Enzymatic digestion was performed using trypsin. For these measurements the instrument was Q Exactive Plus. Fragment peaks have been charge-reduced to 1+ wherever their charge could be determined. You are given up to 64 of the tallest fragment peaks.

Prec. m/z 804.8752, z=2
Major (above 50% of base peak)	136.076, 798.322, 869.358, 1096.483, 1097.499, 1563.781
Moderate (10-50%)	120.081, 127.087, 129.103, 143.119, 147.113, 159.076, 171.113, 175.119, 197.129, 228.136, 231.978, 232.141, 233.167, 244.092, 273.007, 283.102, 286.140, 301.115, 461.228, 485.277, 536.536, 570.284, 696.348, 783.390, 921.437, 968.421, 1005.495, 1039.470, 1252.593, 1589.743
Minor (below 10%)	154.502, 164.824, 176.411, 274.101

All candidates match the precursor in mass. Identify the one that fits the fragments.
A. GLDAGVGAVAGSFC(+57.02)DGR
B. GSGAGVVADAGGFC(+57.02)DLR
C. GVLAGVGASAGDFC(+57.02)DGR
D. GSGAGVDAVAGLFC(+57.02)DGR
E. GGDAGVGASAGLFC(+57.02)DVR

Option A.

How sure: 99%
Peak annotations:
| m/z | ion |
|---|---|
| 120.081 | immonium F |
| 143.119 | a2 |
| 171.113 | b2 |
| 175.119 | y1 |
| 228.136 | internal AGV |
| 232.141 | y2 |
| 244.092 | internal DAG |
| 286.140 | b3 |
| 570.284 | b7 |
| 798.322 | y7 |
| 869.358 | y8 |
| 968.421 | y9 |
| 1039.470 | y10 |
| 1096.483 | y11 |
| 1252.593 | y13 |